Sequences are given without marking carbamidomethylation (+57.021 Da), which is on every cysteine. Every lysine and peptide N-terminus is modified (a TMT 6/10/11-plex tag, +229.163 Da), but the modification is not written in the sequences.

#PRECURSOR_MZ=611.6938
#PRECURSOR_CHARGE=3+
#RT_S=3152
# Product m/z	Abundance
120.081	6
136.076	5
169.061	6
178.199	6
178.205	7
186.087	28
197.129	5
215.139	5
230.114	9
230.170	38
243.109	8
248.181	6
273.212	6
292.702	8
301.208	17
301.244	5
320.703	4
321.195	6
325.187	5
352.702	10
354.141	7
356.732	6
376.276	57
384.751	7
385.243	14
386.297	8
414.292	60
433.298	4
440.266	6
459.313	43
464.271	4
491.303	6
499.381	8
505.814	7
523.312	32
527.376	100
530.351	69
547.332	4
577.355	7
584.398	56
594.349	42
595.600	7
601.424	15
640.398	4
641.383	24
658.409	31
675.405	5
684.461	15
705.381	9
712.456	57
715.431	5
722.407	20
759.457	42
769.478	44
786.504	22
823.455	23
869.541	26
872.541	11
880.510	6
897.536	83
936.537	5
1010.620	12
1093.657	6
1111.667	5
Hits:
#1 ALIGQGQLTQAM(ox)K (99%)
Modified residues: oxidation on M12; Theoretical neutral mass: 1832.0595 Da; Precursor error: +0.0 ppm; Share of listed intensity explained: 81%; From protein: Signal recognition particle subunit SRP72 (Srp72, F8VQC1); Position in protein: 185-197; Peptide ends: one end was not made by the enzyme; Order not shown by the fragments: none
Ions assigned: 376.276 is y1 +K, 523.312 is y2 +M(ox), 594.349 is y3 +A, 722.407 is y4 +Q, 823.455 is y5 +T, 936.537 is y6 +L, 301.208 is b1 +A, 414.292 is b2 +L, 527.376 is b3 +I, 584.398 is b4 +G, 712.456 is b5 +Q, 769.478 is b6 +G, 897.536 is b7 +Q, 1010.620 is b8 +L, 1111.667 is b9 +T, 459.313 is y2-CH4SO, 530.351 is y3-CH4SO, 658.409 is y4-CH4SO, 705.381 is y4-NH3, 759.457 is y5-CH4SO, 872.541 is y6-CH4SO, 880.510 is b7-NH3, 1093.657 is b9-H2O, 273.212 is a1, 386.297 is a2, 499.381 is a3, 684.461 is a5, 869.541 is a7, 186.087 is int. GQ, 197.129 is int. LT-H2O, 215.139 is int. LT, 230.114 is int. TQ, 243.109 is int. GQG, 230.170 is tag ion

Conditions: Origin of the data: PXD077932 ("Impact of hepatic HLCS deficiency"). Biological source: Mus musculus. Sample conditions: run type: fraction series; material: liver; genotype: Hlcs floxed; time: 24 h fasted; tmt mix: eGFP-injected control and iCre-injected Hlcs liver knockout; fraction: 11. Protease: trypsin. Fragmentation: HCD; instrument: Orbitrap Fusion Lumos.